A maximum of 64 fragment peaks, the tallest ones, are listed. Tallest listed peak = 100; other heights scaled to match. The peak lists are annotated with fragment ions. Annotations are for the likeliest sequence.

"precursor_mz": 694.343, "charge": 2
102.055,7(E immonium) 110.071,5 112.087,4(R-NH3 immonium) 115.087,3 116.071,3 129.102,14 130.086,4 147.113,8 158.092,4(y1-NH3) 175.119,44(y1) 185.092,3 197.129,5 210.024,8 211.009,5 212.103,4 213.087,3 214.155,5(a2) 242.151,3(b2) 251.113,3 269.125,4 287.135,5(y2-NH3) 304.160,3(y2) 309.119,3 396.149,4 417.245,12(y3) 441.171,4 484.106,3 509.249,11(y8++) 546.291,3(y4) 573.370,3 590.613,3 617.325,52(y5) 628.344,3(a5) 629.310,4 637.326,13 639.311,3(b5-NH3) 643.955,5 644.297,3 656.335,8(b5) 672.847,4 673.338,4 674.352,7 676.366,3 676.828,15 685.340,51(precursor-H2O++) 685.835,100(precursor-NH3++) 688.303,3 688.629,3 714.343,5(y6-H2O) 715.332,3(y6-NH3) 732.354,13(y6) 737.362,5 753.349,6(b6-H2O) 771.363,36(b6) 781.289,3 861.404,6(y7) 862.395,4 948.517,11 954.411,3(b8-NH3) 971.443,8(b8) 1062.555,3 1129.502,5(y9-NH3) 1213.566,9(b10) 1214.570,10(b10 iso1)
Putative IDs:
1. QLEREN[Deamidated]AELER (0.99)
Modified residues: deamidation on N6; Calculated mass: 1386.6739 Da; Explained intensity: 70%; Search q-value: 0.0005; Order not shown by the fragments: Q1-L2

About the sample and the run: Species listed for the study: Homo sapiens and Mus musculus. The protein sample was treated with trypsin for digestion. Spectra were acquired on Q Exactive.